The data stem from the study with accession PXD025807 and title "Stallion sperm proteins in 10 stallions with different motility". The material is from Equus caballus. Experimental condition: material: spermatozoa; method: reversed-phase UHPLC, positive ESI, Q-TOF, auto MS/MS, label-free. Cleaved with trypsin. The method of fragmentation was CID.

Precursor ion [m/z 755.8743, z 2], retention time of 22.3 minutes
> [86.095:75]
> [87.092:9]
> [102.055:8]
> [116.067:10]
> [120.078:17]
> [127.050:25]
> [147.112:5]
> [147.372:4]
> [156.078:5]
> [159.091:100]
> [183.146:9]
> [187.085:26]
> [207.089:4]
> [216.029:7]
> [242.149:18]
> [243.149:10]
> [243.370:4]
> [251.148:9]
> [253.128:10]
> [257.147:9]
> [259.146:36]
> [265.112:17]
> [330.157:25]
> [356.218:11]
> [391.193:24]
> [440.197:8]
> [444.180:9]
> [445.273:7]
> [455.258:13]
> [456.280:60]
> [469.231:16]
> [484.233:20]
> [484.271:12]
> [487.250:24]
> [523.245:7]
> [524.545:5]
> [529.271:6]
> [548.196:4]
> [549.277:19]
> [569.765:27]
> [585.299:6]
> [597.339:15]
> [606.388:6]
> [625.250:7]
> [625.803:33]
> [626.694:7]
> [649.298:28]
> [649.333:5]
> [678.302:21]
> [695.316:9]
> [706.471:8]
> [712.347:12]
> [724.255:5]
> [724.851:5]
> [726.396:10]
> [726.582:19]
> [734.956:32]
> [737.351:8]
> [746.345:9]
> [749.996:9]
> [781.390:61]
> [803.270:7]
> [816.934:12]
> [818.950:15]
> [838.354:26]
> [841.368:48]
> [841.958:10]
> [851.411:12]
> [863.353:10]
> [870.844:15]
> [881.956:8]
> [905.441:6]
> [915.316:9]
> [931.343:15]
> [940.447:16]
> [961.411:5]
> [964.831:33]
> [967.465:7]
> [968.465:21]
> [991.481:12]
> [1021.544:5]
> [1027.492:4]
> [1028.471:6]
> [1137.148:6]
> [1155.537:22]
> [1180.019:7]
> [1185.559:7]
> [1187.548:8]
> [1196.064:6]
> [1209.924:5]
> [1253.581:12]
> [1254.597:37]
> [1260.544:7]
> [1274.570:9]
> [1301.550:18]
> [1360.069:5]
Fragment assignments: y1 +K at 147.112, y4 +C(cam)IE at 549.277, y5 +E at 678.302, y6 +Y at 841.368, y7 +V at 940.447, y8 +S at 1027.492, y9 +Q at 1155.537, b3 +EIL at 356.218, b4 +Q at 484.271, y9-NH3^2 at 569.765, y10-H2O^2 at 625.803, a1 at 102.055, a4 at 456.280, L/I immonium at 86.095
Leading candidate: EILQSVYEC(cam)IEK
Confidence: 0.99
Elemental formula: C66H107N15O23S | Theoretical neutral mass: 1509.7385 Da | Explained intensity: 24% | Bonds covered: 7 of 11 | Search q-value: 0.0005 | Measured neutral mass: 1509.734 Da | Order not fixed by the main ion series: E1-L3, C9-E11